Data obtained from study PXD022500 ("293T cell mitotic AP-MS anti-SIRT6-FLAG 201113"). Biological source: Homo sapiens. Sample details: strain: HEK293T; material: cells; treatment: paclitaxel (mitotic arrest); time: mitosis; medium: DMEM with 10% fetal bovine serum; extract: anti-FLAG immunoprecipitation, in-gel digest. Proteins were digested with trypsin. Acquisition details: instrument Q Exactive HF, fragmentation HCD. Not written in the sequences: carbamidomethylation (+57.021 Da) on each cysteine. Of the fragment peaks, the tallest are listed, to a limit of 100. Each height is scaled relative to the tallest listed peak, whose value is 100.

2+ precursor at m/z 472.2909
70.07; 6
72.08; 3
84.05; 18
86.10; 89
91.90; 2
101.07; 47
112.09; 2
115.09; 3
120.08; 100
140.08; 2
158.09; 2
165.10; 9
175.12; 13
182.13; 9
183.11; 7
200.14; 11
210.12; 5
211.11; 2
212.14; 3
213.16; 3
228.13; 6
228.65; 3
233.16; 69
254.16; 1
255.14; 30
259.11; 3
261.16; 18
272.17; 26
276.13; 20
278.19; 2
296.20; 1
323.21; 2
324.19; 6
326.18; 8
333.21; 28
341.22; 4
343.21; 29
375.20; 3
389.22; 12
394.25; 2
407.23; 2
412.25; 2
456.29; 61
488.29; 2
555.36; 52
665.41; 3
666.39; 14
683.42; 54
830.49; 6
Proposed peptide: LFQVLAPR, probability 0.99
Chemical formula: C45H74N12O10
Mass error: +2.3 ppm
Intensity explained: 89%
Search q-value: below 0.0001
Order not shown by the fragments: none
Fragment assignments:
Imm-P 70.07
Imm-V 72.08
Imm-Q-NH3 84.05
Imm-L/I 86.10
Imm-Q 101.07
Imm-R-NH3 112.09
Imm-F 120.08
y(1)-NH3 158.09
y(1) 175.12
int(QV-CO) 200.14
int(VL) 213.16
int(QV) 228.13
y(4)²⁺ 228.65
a(2) 233.16
y(2)-H2O 254.16
y(2)-NH3 255.14
b(2) 261.16
y(2) 272.17
int(FQ) 276.13
y(5)²⁺ 278.19
y(3)-NH3 326.18
int(QVL) 341.22
y(3) 343.21
int(FQV) 375.20
b(3) 389.22
y(7)-NH3²⁺ 407.23
int(QVLA) 412.25
y(4) 456.29
b(4) 488.29
y(5) 555.36
y(6)-NH3 666.39
y(6) 683.42
y(7) 830.49